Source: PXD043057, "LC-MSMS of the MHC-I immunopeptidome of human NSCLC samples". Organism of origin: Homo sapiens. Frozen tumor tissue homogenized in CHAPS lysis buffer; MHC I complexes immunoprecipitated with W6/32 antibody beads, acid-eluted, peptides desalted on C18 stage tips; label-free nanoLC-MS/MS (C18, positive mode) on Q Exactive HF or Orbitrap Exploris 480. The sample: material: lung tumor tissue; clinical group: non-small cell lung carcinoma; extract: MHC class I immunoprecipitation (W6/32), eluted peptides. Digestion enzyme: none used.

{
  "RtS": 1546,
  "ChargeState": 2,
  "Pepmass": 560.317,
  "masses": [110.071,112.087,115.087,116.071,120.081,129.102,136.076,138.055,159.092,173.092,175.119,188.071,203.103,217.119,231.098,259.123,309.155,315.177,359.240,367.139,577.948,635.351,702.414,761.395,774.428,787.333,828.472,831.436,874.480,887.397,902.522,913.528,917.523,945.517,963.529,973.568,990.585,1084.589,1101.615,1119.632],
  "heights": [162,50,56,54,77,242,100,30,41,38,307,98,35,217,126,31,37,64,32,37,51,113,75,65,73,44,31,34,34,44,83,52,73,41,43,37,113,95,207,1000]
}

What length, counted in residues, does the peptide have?
The peptide has 9 residues.

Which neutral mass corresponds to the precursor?
In daltons, 1118.619, from (m/z − 1.00728) × 2.

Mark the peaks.
precursor (1119.632), y1 (175.119), y8 (990.585), y5 (635.351), y7-NH3 (902.522), imm F (120.081), a8 (917.523), y6-NH3 (774.428), b6 (761.395), imm R-NH3 (112.087), b8 (945.517), a2 (173.092), b7 (874.480), y3 (359.240)

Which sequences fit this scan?
EAKRFEIAR, 0.99

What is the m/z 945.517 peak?
m/z 945.517 = b8; the first 8 residues (EAKRFEIA), charge 1+.